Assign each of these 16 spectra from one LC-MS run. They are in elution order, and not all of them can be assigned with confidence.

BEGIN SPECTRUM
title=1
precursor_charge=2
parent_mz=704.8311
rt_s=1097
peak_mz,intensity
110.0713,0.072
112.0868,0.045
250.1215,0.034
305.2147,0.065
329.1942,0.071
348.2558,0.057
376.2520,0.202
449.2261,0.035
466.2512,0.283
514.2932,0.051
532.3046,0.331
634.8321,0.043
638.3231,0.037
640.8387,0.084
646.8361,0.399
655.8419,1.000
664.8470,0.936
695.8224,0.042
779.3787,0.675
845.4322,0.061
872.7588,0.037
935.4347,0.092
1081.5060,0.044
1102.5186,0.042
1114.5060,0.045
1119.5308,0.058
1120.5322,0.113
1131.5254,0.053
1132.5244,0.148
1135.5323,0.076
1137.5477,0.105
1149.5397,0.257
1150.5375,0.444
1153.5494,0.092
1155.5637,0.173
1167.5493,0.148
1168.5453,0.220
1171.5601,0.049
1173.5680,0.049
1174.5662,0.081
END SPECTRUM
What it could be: {"(tmtpro)-ASS(ph)PSEHGPR": "very likely, 85%", "(tmtpro)-AS(ph)SPSEHGPR": "long shot, 5%"}
Elemental formula: C49[13C]7H91N16[15N]2O22P
Monoisotopic mass: 1407.6468 Da
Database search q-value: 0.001
Residues whose order the peaks leave open: S2-S3, P4-E6, G8-R10
Marked peaks (first sequence): 655.84 (precursor-H3PO4^2), 779.38 (y7), 532.30 (b3-H3PO4), 466.25 (y4), 376.25 (b1), 935.43 (y9-H3PO4), 110.07 (immonium H), 329.19 (y3), 305.21 (tag ion), 845.43 (b6-H3PO4), 348.26 (a1), 112.09 (immonium R-NH3), 695.82 (precursor-H2O^2), 449.23 (y4-NH3)

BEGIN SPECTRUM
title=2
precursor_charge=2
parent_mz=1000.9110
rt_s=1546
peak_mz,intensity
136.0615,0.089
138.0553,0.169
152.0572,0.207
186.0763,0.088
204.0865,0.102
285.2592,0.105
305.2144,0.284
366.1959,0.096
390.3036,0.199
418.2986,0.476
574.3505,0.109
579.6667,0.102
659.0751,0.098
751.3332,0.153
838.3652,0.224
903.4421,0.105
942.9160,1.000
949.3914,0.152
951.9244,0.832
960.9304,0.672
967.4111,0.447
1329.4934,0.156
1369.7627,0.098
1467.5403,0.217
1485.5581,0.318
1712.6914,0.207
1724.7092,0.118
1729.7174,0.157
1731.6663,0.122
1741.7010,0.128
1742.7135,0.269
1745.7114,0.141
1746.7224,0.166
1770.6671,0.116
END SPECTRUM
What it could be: {"(tmtpro)-ISS(ph)C(cam)SDESSNSNSSR": "likely, 80%", "(tmtpro)-IS(ph)SC(cam)SDESSNSNSSR": "long shot, 5%"}
Marked peaks (first sequence): 951.92 (precursor-H3PO4^2), 418.30 (b1), 967.41 (y9), 1485.56 (y14-H3PO4), 305.21 (tag ion), 838.37 (y8), 390.30 (a1), 1329.49 (y12), 751.33 (y7), 949.39 (y9-H2O), 574.35 (b3-H3PO4)

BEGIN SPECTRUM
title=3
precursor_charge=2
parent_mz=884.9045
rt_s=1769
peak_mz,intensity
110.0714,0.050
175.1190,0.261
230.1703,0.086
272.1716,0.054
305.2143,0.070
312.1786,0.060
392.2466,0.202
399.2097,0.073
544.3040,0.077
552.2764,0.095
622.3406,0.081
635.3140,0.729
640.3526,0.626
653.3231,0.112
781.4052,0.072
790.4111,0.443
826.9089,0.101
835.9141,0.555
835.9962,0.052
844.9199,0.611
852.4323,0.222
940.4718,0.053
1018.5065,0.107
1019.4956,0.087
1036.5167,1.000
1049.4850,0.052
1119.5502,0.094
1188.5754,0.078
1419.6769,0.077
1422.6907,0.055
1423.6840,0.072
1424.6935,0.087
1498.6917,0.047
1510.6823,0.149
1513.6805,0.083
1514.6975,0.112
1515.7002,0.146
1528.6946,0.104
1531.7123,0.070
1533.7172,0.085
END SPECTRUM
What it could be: {"(tmtpro)-SC(cam)T(ph)PSPDQISHR": "very likely, 95%"}
Elemental formula: C63[13C]7H115N20[15N]2O27PS
Monoisotopic mass: 1767.7936 Da
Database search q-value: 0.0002
Residues whose order the peaks leave open: P4-S5, P6-D7, Q8-I9
Marked peaks: 1036.52 (y9), 635.31 (b3-H3PO4), 640.35 (y5), 835.91 (precursor-H3PO4^2), 175.12 (y1), 852.43 (y7), 392.25 (b1), 1018.51 (y9-H2O), 552.28 (b2), 1119.55 (y10-H3PO4), 1019.50 (y9-NH3), 622.34 (y5-H2O), 399.21 (y3), 305.21 (tag ion), 312.18 (y2), 110.07 (immonium H)

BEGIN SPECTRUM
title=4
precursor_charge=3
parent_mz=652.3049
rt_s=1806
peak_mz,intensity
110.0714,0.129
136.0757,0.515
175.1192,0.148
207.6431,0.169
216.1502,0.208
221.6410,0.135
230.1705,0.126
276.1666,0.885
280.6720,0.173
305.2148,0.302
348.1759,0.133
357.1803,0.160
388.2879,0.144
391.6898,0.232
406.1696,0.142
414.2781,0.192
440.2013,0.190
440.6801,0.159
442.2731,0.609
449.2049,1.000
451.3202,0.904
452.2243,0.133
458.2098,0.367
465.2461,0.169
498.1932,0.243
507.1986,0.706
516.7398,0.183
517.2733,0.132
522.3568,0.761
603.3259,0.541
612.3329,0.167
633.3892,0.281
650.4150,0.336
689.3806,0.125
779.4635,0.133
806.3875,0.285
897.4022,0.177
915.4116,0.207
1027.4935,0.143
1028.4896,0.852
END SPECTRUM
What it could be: {"(tmtpro)-HSS(ph)DSDYEQAK(tmtpro)": "likely, 65%", "(tmtpro)-HS(ph)SDSDYEQAK(tmtpro)": "long shot, 30%"}
Marked peaks (first sequence): 451.32 (y1), 522.36 (y2), 507.20 (b6^2), 442.27 (b1), 136.08 (immonium Y), 458.21 (b6-H3PO4^2), 650.42 (y3), 305.21 (tag ion), 633.39 (y3-NH3), 498.19 (b6-H2O^2), 915.41 (b6-H3PO4), 414.28 (a1), 357.18 (b4-H3PO4^2), 440.68 (b5-H2O^2), 406.17 (b4^2), 221.64 (b1^2), 779.46 (y4), 110.07 (immonium H)

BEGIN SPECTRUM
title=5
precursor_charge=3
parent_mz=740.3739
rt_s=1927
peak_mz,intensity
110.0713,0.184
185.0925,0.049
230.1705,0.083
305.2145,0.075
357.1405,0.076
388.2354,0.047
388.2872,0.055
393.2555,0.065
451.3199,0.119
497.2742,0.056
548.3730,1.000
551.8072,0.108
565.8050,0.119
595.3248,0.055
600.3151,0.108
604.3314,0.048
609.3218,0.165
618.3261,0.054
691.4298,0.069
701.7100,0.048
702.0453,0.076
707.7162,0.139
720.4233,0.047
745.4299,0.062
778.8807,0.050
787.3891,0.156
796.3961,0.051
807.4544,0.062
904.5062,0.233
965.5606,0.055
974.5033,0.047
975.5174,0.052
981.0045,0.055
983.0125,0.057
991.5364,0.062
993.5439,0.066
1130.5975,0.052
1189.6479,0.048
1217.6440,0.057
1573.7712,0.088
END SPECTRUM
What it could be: {"(tmtpro)-RS(ph)QSFTHSPSGDPK(tmtpro)": "near certain, 98%"}
Elemental formula: C80[13C]14H150N23[15N]4O32P
Monoisotopic mass: 2218.1029 Da
Residues whose order the peaks leave open: R1-H7, G11-D12
Marked peaks: 548.37 (y2), 904.51 (y6), 110.07 (immonium H), 609.32 (b8-H3PO4^2), 787.39 (b12-H3PO4^2), 707.72 (precursor-H3PO4^3), 451.32 (y1), 565.81 (b7-H3PO4^2), 600.32 (a2), 1573.77 (b12-H3PO4), 357.14 (int PSGD), 305.21 (tag ion), 993.54 (b6-H3PO4), 807.45 (y5), 991.54 (y7), 745.43 (b4-H3PO4), 1217.64 (b8-H3PO4), 497.27 (b6-H3PO4^2), 1130.60 (b7-H3PO4), 185.09 (int SP), 974.50 (y7-NH3), 720.42 (y4)

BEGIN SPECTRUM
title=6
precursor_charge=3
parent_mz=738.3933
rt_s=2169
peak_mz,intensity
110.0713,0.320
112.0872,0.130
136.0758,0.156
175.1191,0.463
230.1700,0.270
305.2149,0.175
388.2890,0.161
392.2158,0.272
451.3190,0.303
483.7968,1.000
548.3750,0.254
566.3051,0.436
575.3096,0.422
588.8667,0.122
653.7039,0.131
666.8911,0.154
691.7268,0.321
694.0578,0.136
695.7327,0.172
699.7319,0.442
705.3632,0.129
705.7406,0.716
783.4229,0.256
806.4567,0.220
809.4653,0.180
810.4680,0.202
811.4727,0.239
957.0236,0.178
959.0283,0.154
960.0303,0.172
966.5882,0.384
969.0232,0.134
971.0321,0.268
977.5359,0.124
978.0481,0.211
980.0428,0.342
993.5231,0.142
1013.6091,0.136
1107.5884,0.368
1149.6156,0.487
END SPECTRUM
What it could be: {"(tmtpro)-GGK(tmtpro)DPLSS(ph)PGGPGSRR": "likely, 80%", "(tmtpro)-GGK(tmtpro)DPLS(ph)SPGGPGSRR": "long shot, 10%"}
Marked peaks (first sequence): 483.80 (b4^2), 705.74 (precursor-H3PO4^3), 1149.62 (y12-H3PO4), 175.12 (y1), 575.31 (y12-H3PO4^2), 966.59 (b4), 392.22 (y8^2), 783.42 (y8), 305.21 (tag ion), 666.89 (b8-H3PO4^2), 112.09 (immonium R-NH3), 588.87 (b6^2)

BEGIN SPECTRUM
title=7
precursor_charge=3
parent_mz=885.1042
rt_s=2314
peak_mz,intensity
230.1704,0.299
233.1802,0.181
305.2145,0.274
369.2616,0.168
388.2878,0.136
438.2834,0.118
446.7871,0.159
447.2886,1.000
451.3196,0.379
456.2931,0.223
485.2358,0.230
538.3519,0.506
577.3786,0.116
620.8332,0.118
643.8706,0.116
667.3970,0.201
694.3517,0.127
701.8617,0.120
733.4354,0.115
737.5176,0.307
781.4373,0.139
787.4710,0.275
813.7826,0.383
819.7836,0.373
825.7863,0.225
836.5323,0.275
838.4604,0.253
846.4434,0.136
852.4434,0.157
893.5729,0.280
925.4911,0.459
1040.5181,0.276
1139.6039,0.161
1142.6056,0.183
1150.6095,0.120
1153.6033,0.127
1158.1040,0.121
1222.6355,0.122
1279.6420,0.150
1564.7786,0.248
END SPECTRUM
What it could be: {"(tmtpro)-K(tmtpro)SS(ph)PSTGS(ph)LDSGNESK(tmtpro)": "likely, 80%", "(tmtpro)-K(tmtpro)SS(ph)PS(ph)TGSLDSGNESK(tmtpro)": "long shot, 10%"}
Marked peaks (first sequence): 447.29 (b3-H3PO4^2), 538.35 (y2), 925.49 (y6), 451.32 (y1), 737.52 (b1), 893.57 (b3-H3PO4), 1040.52 (y7), 305.21 (tag ion), 838.46 (y5), 1564.78 (y13-H3PO4), 667.40 (y3), 369.26 (b1^2), 852.44 (precursor-H3PO4^3), 1279.64 (y10-H3PO4), 781.44 (y4), 1153.60 (y8), 701.86 (b8-H3PO4^2)

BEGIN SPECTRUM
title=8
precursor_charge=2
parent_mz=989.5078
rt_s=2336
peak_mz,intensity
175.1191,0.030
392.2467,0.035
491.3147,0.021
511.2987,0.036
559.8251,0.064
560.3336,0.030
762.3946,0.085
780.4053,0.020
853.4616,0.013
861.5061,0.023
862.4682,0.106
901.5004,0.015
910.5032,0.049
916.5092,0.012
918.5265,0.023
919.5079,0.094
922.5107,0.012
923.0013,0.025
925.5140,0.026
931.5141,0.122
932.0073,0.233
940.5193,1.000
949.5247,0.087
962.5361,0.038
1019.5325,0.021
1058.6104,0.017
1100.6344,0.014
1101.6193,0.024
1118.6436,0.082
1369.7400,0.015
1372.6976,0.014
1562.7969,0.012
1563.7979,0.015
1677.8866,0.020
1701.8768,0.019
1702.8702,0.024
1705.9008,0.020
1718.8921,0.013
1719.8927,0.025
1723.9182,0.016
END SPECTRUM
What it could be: {"(tmtpro)-SVS(ph)SDSLGPPRPAPAR": "likely, 80%", "(tmtpro)-SVSS(ph)DSLGPPRPAPAR": "long shot, 20%"}
Marked peaks (first sequence): 940.52 (precursor-H3PO4^2), 762.39 (b5-H3PO4), 1118.64 (y11), 559.83 (y11^2), 511.30 (y5), 392.25 (b1), 560.33 (b3-H3PO4), 175.12 (y1), 1101.62 (y11-NH3), 861.51 (y8), 918.53 (y9), 1019.53 (b8-H3PO4), 491.31 (b2), 1369.74 (b11-H3PO4), 901.50 (y9-NH3), 1100.63 (y11-H2O), 853.46 (b15-H3PO4^2)

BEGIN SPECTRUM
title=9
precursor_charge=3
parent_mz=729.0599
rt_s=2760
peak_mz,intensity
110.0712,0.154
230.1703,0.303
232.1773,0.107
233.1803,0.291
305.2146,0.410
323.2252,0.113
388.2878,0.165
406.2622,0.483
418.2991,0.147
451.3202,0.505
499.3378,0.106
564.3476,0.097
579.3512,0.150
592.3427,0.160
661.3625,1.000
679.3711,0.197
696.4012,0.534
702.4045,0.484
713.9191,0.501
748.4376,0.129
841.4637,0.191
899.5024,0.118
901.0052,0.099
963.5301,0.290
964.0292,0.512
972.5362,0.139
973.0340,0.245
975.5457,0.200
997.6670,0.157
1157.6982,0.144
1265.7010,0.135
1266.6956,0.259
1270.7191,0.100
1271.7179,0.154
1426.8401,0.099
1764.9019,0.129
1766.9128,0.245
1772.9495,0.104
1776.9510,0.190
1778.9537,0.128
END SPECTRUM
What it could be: {"(tmtpro)-TWS(ph)PTAC(cam)GGK(tmtpro)K(tmtpro)": "near certain, 99%"}
Elemental formula: C75[13C]21H157N18[15N]6O28PS
Monoisotopic mass: 2184.1584 Da
Residues whose order the peaks leave open: P4-A6, G8-K10
Marked peaks: 661.36 (b3-H3PO4), 696.40 (precursor-H3PO4^3), 451.32 (y1), 713.92 (y8^2), 406.26 (b1), 305.21 (tag ion), 841.46 (y10-H3PO4^2), 592.34 (b2), 997.67 (y4), 579.35 (y5^2), 1157.70 (y5), 748.44 (y9-H3PO4^2), 499.34 (y4^2), 1426.84 (y8), 564.35 (a2)

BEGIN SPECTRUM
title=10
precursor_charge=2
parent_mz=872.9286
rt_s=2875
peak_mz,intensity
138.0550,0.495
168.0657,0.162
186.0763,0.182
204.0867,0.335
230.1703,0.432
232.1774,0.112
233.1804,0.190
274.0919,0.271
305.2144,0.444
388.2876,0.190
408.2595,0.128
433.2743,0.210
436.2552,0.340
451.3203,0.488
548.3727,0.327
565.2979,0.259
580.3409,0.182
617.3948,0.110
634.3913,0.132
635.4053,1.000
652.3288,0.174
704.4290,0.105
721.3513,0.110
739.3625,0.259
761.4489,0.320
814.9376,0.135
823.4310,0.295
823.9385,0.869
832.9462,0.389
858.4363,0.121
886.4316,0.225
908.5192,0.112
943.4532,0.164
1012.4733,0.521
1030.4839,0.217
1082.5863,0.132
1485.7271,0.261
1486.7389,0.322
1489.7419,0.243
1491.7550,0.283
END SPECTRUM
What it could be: {"(tmtpro)-MESSFGS(ph)PSK(tmtpro)": "very likely, 90%", "(tmtpro)-MESSFGSPS(ph)K(tmtpro)": "long shot, 5%"}
Elemental formula: C60[13C]14H120N13[15N]4O26PS
Monoisotopic mass: 1743.8400 Da
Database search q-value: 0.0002
Residues whose order the peaks leave open: P8-S9
Marked peaks (first sequence): 635.41 (y3), 823.94 (precursor-H3PO4^2), 1012.47 (b7-H3PO4), 451.32 (y1), 305.21 (tag ion), 436.26 (b1), 761.45 (y5-H3PO4), 565.30 (b2), 739.36 (b4), 886.43 (b5), 652.33 (b3), 943.45 (b6), 1082.59 (y8-H3PO4), 408.26 (a1), 858.44 (a5), 908.52 (y6-H3PO4), 617.39 (y3-H2O), 721.35 (b4-H2O), 704.43 (y4-H3PO4)

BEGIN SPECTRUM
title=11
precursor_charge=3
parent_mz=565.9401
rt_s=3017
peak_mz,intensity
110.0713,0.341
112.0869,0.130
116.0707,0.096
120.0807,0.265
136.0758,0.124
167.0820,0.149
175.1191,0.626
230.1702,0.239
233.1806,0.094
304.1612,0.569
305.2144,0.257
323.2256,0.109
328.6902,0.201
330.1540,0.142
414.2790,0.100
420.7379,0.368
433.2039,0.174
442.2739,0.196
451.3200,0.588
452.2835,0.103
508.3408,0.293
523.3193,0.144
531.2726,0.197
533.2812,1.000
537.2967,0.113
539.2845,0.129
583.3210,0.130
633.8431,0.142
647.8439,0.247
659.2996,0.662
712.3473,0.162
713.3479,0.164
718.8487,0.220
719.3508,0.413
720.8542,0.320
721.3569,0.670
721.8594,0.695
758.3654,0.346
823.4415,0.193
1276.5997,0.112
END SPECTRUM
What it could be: {"(tmtpro)-YS(ph)FRVPEEER": "near certain, 99%"}
Elemental formula: C66[13C]7H112N17[15N]2O25P
Monoisotopic mass: 1694.7990 Da
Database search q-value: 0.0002
Residues whose order the peaks leave open: Y1-S2, F3-R4, P6-E7
Marked peaks: 533.28 (precursor-H3PO4^3), 659.30 (y5), 175.12 (y1), 304.16 (y2), 420.74 (b4-H3PO4^2), 758.37 (y6), 120.08 (immonium F), 305.21 (tag ion), 647.84 (b8-H3PO4^2), 531.27 (y8^2), 433.20 (y3), 330.15 (y5^2), 583.32 (b7-H3PO4^2), 112.09 (immonium R-NH3), 136.08 (immonium Y), 537.30 (b2-H3PO4)

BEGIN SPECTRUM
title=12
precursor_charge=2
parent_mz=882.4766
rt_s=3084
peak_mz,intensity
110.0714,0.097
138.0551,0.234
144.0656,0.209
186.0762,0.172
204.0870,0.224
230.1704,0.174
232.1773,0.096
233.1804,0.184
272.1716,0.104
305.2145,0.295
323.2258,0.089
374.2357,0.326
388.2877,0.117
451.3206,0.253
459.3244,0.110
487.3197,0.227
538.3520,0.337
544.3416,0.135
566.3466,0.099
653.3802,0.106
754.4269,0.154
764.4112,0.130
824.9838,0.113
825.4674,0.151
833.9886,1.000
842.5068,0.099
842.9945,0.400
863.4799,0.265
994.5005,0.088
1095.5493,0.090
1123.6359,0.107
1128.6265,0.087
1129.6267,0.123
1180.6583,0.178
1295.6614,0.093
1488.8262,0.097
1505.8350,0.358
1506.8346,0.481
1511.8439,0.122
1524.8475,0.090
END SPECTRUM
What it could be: {"(tmtpro)-S(ph)LGPSLATDK(tmtpro)S": "near certain, 99%"}
Elemental formula: C61[13C]14H129N14[15N]4O27P
Monoisotopic mass: 1762.9363 Da
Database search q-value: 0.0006
Residues whose order the peaks leave open: S1-L6, K10-S11
Marked peaks: 538.35 (y2), 305.21 (tag ion), 487.32 (b2-H3PO4), 754.43 (y4), 825.47 (y5), 544.34 (b3-H3PO4), 653.38 (y3), 1128.63 (b9-H3PO4)

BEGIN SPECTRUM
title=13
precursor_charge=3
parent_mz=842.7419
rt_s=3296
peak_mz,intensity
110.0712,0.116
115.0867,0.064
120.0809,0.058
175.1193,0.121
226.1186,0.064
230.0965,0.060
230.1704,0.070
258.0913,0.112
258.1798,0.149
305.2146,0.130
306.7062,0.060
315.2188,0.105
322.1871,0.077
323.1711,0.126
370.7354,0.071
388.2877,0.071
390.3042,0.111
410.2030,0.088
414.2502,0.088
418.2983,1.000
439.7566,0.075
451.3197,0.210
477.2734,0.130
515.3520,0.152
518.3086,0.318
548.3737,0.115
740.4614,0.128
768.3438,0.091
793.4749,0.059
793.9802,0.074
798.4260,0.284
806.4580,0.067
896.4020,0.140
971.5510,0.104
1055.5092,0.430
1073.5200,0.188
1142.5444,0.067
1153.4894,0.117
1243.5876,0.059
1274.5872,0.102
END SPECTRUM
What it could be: {"(tmtpro)-LPPQSSGVDTSPC(cam)PNS(ph)PVFR": "near certain, 99%"}
Elemental formula: C100[13C]7H170N27[15N]2O37PS
Monoisotopic mass: 2525.1946 Da
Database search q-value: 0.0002
Residues whose order the peaks leave open: P3-Q4, S5-G7, V8-S11, P12-C13, P14-S16, P17-V18
Marked peaks: 418.30 (b1), 1055.51 (y9-H3PO4), 518.31 (y4), 798.43 (y7-H3PO4), 515.35 (b2), 896.40 (y7), 305.21 (tag ion), 740.46 (b4), 323.17 (int PPQ), 175.12 (y1), 1153.49 (y9), 258.09 (int PC(cam)), 390.30 (a1), 971.55 (b7), 410.20 (int PPQS), 322.19 (y2), 1142.54 (y10-H3PO4), 226.12 (int PQ), 230.10 (int PC(cam)-CO), 1243.59 (y11-H3PO4), 120.08 (immonium F)

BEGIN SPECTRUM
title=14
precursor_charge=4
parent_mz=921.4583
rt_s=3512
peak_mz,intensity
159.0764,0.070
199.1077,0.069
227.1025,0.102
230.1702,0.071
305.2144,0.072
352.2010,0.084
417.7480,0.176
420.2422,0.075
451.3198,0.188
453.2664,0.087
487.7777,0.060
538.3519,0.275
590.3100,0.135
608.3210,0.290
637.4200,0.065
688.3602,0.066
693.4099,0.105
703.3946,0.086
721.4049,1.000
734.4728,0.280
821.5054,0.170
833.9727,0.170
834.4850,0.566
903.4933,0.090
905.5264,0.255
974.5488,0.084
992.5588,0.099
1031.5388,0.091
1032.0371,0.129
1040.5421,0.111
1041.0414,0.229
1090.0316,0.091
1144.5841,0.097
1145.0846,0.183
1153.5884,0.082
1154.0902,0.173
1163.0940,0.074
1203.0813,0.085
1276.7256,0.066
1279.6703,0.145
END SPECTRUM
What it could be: {"(tmtpro)-DTSLLASATDPEPC(cam)SS(ph)PHRPQMVSPVSK(tmtpro)": "likely, 80%", "(tmtpro)-DTSLLASATDPEPC(cam)S(ph)SPHRPQMVSPVSK(tmtpro)": "long shot, 15%"}
Marked peaks (first sequence): 721.40 (b4), 834.49 (b5), 608.32 (b3), 734.47 (y4), 538.35 (y2), 905.53 (b6), 1041.04 (y16-H3PO4^2+i), 451.32 (y1), 1154.09 (y18-H3PO4^2+i), 833.97 (y12^2), 821.51 (y5), 1279.67 (b10), 590.31 (b3-H2O), 1040.54 (y16-H3PO4^2), 693.41 (a4), 227.10 (int PE), 992.56 (b7), 703.39 (b4-H2O), 974.55 (b7-H2O), 1153.59 (y18-H3PO4^2), 420.24 (b1), 305.21 (tag ion), 159.08 (int AS), 199.11 (int PE-CO), 1276.73 (y9), 637.42 (y3)

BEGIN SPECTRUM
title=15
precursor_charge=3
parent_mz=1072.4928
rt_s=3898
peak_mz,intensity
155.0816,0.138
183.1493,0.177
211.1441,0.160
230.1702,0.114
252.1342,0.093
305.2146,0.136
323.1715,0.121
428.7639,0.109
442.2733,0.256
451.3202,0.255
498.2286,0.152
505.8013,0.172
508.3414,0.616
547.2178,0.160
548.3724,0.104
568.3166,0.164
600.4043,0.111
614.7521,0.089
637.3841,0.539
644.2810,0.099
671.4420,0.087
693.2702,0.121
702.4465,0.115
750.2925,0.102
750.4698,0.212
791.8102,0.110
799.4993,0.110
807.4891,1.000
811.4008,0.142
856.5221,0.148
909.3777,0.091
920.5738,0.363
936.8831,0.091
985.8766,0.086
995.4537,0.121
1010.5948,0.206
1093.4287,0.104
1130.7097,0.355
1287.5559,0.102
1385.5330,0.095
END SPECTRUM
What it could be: {"(tmtpro)-HGS(ph)GADS(ph)DYENTQSGDPLLGLEGK(tmtpro)": "very likely, 90%"}
Elemental formula: C117[13C]14H207N31[15N]4O54P2
Monoisotopic mass: 3214.4354 Da
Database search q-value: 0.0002
Residues whose order the peaks leave open: G2-D6, S7-D16, P17-L18
Marked peaks: 807.49 (y5), 508.34 (y2), 637.38 (y3), 920.57 (y6), 1130.71 (y8), 442.27 (b1), 451.32 (y1), 750.47 (y4), 183.15 (int PL-CO), 568.32 (b3-H3PO4), 211.14 (int PL), 547.22 (b8-H3PO4^2), 811.40 (b6-H3PO4), 305.21 (tag ion), 693.27 (b10-H3PO4^2), 1093.43 (b8-H3PO4), 750.29 (b11-H3PO4^2), 1385.53 (b10-H3PO4), 909.38 (b6)

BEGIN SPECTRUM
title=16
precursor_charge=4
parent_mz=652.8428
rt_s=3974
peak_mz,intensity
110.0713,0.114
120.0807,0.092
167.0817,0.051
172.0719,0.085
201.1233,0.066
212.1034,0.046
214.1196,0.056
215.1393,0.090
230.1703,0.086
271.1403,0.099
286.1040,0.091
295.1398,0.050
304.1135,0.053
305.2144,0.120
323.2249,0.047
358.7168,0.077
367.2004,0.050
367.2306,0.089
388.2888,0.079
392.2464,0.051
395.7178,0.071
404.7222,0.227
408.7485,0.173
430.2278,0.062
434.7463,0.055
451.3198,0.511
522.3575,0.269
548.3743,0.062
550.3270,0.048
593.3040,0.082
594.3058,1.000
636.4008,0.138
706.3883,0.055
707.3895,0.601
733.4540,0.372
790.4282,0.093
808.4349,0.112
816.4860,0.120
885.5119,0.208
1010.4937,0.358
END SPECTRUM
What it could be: {"(tmtpro)-SSDITSDLGNVLTST(ph)PNAK(tmtpro)": "very likely, 95%"}
Elemental formula: C95[13C]14H185N24[15N]4O42P
Monoisotopic mass: 2607.3290 Da
Residues whose order the peaks leave open: S2-D3, S6-D7, L8-T15
Marked peaks: 594.31 (b3), 707.39 (b4), 451.32 (y1), 733.45 (y4), 1010.49 (b7), 522.36 (y2), 408.75 (y5-H3PO4^2), 636.40 (y3), 305.21 (tag ion), 816.49 (y5-H3PO4), 808.43 (b5), 271.14 (int GNV), 790.43 (b5-H2O), 286.10 (int TSD-H2O), 215.14 (int IT), 367.23 (y4^2), 172.07 (int GN), 358.72 (y4-NH3^2), 214.12 (int NV), 304.11 (int TSD), 392.25 (b1), 212.10 (int PN)

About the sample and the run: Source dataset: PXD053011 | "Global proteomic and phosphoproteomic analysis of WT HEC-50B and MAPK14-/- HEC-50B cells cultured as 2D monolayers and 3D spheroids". The biological material was derived from Homo sapiens. Sample details: strain: HEC-50B; material: cells; time: 12 days culture; extract: phosphopeptides (Fe-NTA enrichment); mixed conditions: wild type and MAPK14 knockout, 2D monolayer and 3D spheroid; fraction: 4. The peptides result from digestion with trypsin. Mass spectrometer Orbitrap Exploris 480, fragmentation HCD.